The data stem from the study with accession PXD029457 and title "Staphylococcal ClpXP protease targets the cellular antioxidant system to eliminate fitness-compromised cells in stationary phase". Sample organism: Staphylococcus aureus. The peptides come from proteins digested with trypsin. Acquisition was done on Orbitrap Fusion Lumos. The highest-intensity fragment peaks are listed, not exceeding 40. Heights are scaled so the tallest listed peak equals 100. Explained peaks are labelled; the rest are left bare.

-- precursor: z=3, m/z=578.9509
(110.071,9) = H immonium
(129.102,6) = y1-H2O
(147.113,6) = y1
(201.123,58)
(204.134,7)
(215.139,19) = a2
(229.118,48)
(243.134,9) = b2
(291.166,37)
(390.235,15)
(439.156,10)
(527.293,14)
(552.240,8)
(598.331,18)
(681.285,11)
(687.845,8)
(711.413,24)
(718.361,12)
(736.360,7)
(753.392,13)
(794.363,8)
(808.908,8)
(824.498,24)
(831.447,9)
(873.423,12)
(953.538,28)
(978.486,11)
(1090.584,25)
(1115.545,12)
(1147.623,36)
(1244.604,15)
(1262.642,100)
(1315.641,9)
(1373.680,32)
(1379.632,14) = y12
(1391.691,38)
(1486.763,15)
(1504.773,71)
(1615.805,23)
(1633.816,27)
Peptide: ELLGM[Oxidation]SHEDIAQTFK
ID confidence: 60%
Measured neutral mass: 1733.831 Da